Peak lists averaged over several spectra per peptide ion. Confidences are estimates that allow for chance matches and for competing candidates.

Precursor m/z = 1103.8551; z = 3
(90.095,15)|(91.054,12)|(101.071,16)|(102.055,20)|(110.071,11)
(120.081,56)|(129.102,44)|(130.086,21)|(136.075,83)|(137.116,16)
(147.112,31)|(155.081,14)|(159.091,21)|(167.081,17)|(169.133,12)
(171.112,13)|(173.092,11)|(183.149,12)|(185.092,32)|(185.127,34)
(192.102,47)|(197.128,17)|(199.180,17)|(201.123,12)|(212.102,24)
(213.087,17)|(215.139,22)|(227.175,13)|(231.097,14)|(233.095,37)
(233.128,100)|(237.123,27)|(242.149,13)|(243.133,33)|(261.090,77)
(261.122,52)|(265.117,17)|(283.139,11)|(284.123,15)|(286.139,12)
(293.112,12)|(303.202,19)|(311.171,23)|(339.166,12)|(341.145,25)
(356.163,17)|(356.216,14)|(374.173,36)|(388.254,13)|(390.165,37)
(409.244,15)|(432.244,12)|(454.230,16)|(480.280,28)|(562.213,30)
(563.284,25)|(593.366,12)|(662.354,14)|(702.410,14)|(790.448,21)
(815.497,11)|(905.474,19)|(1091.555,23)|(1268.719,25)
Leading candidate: YTPYEGDESFLAGATEATTTLWDKVMEGVK (confidence 90%)
Modifications: none | Chemical formula: C148H221N33O51S | Monoisotopic mass: 3308.5435 Da | Cleavages seen: 9 of 29
Peak labels:
102.055 imm. E
120.081 imm. F
129.102 y1-H2O
130.086 y1-NH3
136.075 imm. Y
147.112 y1
159.091 imm. W
237.123 a2
242.149 int LAG
265.117 b2
286.139 int EGV
303.202 y3
390.165 int PYE
432.244 y4
562.213 int PYEGD
563.284 y5
662.354 y6
790.448 y7
905.474 y8
1091.555 y9

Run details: The biological source of the sample is Escherichia coli. Fragmentation was done with HCD.